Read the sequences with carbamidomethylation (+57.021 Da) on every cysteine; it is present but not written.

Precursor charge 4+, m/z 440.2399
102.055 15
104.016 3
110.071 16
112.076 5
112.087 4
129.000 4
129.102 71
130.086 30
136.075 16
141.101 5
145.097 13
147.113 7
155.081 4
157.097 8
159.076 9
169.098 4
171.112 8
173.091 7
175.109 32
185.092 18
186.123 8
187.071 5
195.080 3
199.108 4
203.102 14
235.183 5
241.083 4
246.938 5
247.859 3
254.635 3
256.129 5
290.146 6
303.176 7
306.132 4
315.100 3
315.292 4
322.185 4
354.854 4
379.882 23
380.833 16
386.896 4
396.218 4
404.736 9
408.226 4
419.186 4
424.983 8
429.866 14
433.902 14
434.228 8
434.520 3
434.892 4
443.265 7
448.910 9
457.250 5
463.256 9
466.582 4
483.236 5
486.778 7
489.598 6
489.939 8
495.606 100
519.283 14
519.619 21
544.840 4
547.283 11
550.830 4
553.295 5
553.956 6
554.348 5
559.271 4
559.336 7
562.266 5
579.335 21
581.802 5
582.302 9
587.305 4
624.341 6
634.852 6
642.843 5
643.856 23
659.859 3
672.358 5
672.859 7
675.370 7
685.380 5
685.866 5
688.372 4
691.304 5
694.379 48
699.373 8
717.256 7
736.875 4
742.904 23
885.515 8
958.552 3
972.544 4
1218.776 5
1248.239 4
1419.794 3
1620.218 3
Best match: TTAPTEGKSPLKKEDR [very high, 99%]
Molecular formula: C74H128N22O27 | Calculated mass: 1756.9319 Da | Cleavages seen: 12 of 15 | Taxon: Homo sapiens
Annotated peaks:
| m/z | ion |
|---|---|
| 102.06 | imm(E) |
| 112.09 | imm(R-NH3) |
| 175.11 | a2 |
| 185.09 | b2-H2O |
| 203.10 | b2 |
| 256.13 | b3-H2O |
| 290.15 | y2 |
| 419.19 | y3 |
| 443.27 | y7++ |
| 463.26 | y12+++ |
| 486.78 | y8++ |
| 495.61 | y13+++ |
| 519.28 | y14+++ |
| 519.62 | y14+++ isotope |
| 547.28 | y4 |
| 550.83 | y9++ |
| 579.34 | y10++ |
| 634.85 | y11-H2O++ |
| 643.86 | y11++ |
| 675.37 | y5 |
| 685.38 | y12-H2O++ |
| 685.87 | y12-NH3++ |
| 694.38 | y12++ |
| 742.90 | y13++ |
| 885.52 | y7 |
| 972.54 | y8 |

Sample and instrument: Sample organism: Homo sapiens. The sample was digested using trypsin. Peptide fragmentation: HCD.